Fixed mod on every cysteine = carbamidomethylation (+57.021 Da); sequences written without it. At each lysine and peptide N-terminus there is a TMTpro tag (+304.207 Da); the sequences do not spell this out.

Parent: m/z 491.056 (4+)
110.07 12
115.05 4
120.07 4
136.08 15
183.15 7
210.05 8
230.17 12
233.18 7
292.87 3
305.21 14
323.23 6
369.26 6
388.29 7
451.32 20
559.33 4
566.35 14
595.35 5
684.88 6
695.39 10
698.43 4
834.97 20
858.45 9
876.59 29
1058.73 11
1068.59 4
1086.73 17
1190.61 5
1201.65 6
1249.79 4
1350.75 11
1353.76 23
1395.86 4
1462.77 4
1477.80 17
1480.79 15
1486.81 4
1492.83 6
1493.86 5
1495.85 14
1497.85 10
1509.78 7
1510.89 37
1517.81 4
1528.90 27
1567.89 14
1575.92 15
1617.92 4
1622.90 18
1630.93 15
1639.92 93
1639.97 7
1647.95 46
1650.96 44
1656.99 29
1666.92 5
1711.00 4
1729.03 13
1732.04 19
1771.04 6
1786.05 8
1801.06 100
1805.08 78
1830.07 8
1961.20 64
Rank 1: KRPIYEDK 0.99
Modified residues: only the fixed ones | Calculated mass: 1960.1927 Da | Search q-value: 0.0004 | Order taken from the database: P3-I4
What each peak is:
451.32: y1
566.35: y2
695.39: y3
858.45: y4
1068.59: y6
369.26: b1^2
1395.86: b6
698.43: b6^2
1510.89: b7
876.59: b2-NH3
1086.73: b4-NH3
1249.79: b5-NH3
1493.86: b7-NH3
1961.20: prec
136.08: imm Y
305.21: intact tag

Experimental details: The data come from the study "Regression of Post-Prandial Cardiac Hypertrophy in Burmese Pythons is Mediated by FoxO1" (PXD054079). The sample was sourced from Python bivittatus. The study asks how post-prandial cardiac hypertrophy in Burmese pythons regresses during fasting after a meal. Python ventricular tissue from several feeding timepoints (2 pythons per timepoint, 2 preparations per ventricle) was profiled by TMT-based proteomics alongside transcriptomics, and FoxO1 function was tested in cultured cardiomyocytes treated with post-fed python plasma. The sample: material: heart ventricle tissue; mixed: pooled feeding timepoints (TMT multiplex). Digestion: trypsin. The data come from Q Exactive HF-X. Fragment peaks have been charge-reduced to 1+ wherever their charge could be determined.